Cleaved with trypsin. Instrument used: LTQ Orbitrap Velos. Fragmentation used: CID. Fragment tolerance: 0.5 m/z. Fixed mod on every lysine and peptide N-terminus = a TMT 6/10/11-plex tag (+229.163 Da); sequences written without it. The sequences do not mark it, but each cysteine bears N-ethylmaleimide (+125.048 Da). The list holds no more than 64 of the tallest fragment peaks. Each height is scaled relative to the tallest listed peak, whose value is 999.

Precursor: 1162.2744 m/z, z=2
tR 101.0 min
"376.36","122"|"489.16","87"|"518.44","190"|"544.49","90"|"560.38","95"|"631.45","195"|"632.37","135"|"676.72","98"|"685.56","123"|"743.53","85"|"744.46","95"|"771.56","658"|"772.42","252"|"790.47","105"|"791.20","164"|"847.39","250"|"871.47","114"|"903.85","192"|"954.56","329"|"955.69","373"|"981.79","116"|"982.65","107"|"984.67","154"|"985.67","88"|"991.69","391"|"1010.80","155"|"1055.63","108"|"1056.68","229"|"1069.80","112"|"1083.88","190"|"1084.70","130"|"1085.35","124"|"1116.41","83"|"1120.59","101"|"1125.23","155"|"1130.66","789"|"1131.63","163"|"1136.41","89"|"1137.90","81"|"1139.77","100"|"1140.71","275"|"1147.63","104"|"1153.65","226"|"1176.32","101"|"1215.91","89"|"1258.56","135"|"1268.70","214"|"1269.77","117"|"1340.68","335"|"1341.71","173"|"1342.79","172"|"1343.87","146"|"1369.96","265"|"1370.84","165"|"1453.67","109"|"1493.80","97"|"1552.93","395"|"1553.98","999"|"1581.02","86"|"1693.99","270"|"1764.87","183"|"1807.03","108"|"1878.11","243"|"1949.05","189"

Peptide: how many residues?
Residue count: 16.

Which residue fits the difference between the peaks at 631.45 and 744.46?
Subtraction gives 113.01, which matches the residue mass of leucine or isoleucine (L/I) (113.08).

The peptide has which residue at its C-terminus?
Residue: lysine (K).

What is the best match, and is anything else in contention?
{"LAKPLSSLTPLILAAK": "high, 85%", "LAKPLSSLTPLIIAAK": "very low, 10%"}
The sequence fits with Ile and with Leu.

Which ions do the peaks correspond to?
[(376.36, "y1"), (518.44, "y3"), (631.45, "y4"), (685.56, "b9++"), (743.53, "a3"), (744.46, "y5"), (771.56, "b3"), (772.42, "b3 isotope"), (903.85, "b13++"), (954.56, "y7"), (955.69, "y14++"), (981.79, "b5"), (1055.63, "y8"), (1137.90, "b7-H2O"), (1268.70, "b8"), (1269.77, "b8 isotope"), (1369.96, "b9"), (1370.84, "b9 isotope"), (1552.93, "y13")]

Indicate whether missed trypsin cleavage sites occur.
The peptide contains none.

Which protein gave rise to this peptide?
Serine/threonine-protein kinase PAK 2 (Pak2, Q8CIN4), residues 502 to 517 (other genes whose proteins hold it: 1).